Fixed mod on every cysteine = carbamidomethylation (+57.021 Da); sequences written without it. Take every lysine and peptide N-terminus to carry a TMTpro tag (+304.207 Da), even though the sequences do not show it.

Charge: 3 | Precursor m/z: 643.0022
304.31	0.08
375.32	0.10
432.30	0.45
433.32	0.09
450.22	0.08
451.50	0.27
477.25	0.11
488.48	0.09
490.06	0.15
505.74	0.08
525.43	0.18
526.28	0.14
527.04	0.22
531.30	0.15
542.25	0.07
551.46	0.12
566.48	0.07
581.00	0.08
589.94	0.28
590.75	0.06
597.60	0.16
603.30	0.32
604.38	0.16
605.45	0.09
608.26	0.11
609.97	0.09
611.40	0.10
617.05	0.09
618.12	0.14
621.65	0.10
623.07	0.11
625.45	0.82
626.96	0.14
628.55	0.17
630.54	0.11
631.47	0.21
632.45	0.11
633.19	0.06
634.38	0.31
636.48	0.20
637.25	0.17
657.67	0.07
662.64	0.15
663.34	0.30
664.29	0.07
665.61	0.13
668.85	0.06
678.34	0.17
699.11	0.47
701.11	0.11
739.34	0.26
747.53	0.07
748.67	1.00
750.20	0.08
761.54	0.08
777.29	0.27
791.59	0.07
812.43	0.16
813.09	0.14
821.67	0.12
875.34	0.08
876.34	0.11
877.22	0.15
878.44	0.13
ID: AMTLQEAEAFVGAER [very likely, 90%]
Precursor error: +0.3 ppm | Intensity explained: 39% | Bonds covered: 8 of 14 | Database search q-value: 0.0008 | Taxon: Homo sapiens | Order not fixed by the main ion series: A1-T3, L4-A7, G12-A13
Peak assignments:
304.31	0.08 (y2)
375.32	0.10 (y3 or y7^2)
432.30	0.45 (y4)
433.32	0.09 (y4+i)
450.22	0.08 (?)
451.50	0.27 (?)
477.25	0.11 (?)
488.48	0.09 (?)
490.06	0.15 (?)
505.74	0.08 (?)
525.43	0.18 (b7^2)
526.28	0.14 (?)
527.04	0.22 (?)
531.30	0.15 (y5)
542.25	0.07 (?)
551.46	0.12 (?)
566.48	0.07 (?)
581.00	0.08 (b8-H2O^2)
589.94	0.28 (b8^2)
590.75	0.06 (?)
597.60	0.16 (?)
603.30	0.32 (?)
604.38	0.16 (?)
605.45	0.09 (?)
608.26	0.11 (b3)
609.97	0.09 (?)
611.40	0.10 (?)
617.05	0.09 (?)
618.12	0.14 (?)
621.65	0.10 (?)
623.07	0.11 (?)
625.45	0.82 (b9^2)
626.96	0.14 (?)
628.55	0.17 (?)
630.54	0.11 (?)
631.47	0.21 (?)
632.45	0.11 (?)
633.19	0.06 (?)
634.38	0.31 (?)
636.48	0.20 (?)
637.25	0.17 (?)
657.67	0.07 (?)
662.64	0.15 (?)
663.34	0.30 (?)
664.29	0.07 (?)
665.61	0.13 (?)
668.85	0.06 (?)
678.34	0.17 (y6)
699.11	0.47 (b10^2)
701.11	0.11 (?)
739.34	0.26 (?)
747.53	0.07 (?)
748.67	1.00 (b11^2)
750.20	0.08 (?)
761.54	0.08 (?)
777.29	0.27 (?)
791.59	0.07 (?)
812.43	0.16 (b13^2)
813.09	0.14 (?)
821.67	0.12 (?)
875.34	0.08 (?)
876.34	0.11 (?)
877.22	0.15 (b14^2)
878.44	0.13 (?)

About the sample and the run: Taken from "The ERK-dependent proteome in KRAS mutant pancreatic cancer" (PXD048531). The sample derives from Homo sapiens. Recorded for this sample: material: cultured cells; health: pancreatic ductal adenocarcinoma (KRAS mutant); extract: total peptides (global proteome); multiplexed conditions: SCH772984 1 uM vs vehicle (DMSO), 1 h and 24 h; fraction: 16. Proteins were cut into peptides with trypsin. Peptides were fragmented with CID and the spectra were recorded on Orbitrap Fusion Lumos. Fragment masses are of low resolution, good to about 0.5 m/z.